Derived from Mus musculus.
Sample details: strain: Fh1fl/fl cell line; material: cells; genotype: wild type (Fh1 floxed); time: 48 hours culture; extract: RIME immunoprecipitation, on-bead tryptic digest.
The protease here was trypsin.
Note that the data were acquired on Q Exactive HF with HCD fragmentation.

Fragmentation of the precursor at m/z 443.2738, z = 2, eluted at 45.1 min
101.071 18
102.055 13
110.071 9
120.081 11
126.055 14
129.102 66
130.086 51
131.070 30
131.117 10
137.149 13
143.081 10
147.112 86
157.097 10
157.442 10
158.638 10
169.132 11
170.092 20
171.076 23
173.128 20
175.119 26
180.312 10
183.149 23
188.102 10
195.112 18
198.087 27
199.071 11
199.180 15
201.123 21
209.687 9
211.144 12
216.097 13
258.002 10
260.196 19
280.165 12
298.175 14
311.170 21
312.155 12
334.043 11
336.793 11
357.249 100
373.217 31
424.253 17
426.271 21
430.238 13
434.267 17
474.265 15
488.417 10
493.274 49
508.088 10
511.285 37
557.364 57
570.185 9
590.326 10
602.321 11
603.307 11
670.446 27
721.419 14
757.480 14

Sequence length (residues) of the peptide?
8 amino acid residues.

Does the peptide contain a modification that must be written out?
No reportable modification.

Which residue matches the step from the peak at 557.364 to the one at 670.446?
The gap equals 113.082 and corresponds to leucine or isoleucine (L/I), which has a residue mass of 113.084.

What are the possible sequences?
QSLLSPLK
Estimated confidence: secure
Other possibilities: none in contention

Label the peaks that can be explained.
y1+ at 147.112, y2+ at 260.196, y3+ at 357.249, y5+ at 557.364, y6+ at 670.446, y7+ at 757.480, b2+ at 216.097, y1-H2O+ at 129.102, y1-NH3+ at 130.086, y4-H2O+ at 426.271, b2-H2O+ at 198.087, b2-NH3+ at 199.071, b3-H2O+ at 311.170, b3-NH3+ at 312.155, b4-H2O+ at 424.253, b5-H2O+ at 511.285, b7-H2O+ at 721.419, a1+ at 101.071, a2+ at 188.102, p-H2O++ at 434.267, SL-CO internal at 173.128, PL-CO internal at 183.149, SL internal at 201.123, PL internal at 211.144, LSP-H2O internal at 280.165, LSP internal at 298.175

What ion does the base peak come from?
The peak at m/z 357.249 is assigned to y3+, which represents the last 3 residues (PLK), charge 1+.

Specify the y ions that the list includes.
y1, y2, y3, y5, y6 and y7.

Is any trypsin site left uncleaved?
There are none.

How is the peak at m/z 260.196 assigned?
The identity of the m/z 260.196 peak is y2+: the last 2 residues (LK), charge 1+.